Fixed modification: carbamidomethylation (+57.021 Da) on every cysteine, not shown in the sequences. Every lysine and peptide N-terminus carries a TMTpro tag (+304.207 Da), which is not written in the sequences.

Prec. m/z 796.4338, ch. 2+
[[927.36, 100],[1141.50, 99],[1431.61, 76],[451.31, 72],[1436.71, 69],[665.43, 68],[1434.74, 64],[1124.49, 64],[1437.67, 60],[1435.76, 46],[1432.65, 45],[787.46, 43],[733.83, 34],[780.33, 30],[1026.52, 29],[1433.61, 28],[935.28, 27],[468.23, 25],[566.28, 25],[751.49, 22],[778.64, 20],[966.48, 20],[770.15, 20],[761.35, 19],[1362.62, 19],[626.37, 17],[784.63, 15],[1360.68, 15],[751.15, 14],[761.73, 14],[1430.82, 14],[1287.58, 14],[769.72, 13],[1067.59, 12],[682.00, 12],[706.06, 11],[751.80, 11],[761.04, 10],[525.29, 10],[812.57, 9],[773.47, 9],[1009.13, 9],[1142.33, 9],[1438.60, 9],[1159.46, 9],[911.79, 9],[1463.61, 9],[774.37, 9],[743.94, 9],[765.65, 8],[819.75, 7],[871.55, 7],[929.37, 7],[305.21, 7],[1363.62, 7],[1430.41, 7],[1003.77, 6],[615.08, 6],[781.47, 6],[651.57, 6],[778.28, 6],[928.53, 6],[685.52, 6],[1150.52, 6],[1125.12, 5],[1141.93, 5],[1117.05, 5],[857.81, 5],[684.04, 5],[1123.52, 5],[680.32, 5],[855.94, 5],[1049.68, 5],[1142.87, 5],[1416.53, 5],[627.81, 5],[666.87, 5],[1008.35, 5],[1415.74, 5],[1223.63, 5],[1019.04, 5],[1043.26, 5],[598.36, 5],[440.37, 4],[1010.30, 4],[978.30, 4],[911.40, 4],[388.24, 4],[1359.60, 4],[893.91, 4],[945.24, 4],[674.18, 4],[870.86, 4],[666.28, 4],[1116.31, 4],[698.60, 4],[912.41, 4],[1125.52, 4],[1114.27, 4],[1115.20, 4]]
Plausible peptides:
  YGTWDVDK (confidence 99%)
PTMs: only the fixed ones
Chemical formula: C61[13C]14H112N12[15N]4O21
Monoisotopic mass: 1590.8539 Da
Mass error: -0.5 ppm
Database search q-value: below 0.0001
Organism: Streptomyces formicae
Precursor neutral mass: 1590.853 Da
Order not fixed by the main ion series: none
Peak assignments: 440.37: a1 | 451.31: y1 | 468.23: b1 | 525.29: b2 | 566.28: y2 | 598.36: a3 | 626.37: b3 | 665.43: y3 | 666.28: y3 13C | 780.33: y4 | 781.47: y4 13C | 787.46: precursor-H2O++ | 927.36: b5 | 928.53: b5 13C | 966.48: y5 | 1026.52: b6 | 1067.59: y6 | 1123.52: b7-H2O | 1124.49: y7 | 1141.50: b7

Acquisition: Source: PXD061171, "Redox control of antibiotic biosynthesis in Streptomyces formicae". Sample origin: Streptomyces formicae. Recorded for this sample: material: whole-cell biomass; medium: SFM agar; time: 5 days growth. Proteins were cut into peptides with trypsin. Which instrument and fragmentation? Orbitrap Eclipse and CID. Fragments were measured at unit resolution, so match them within 0.5 m/z.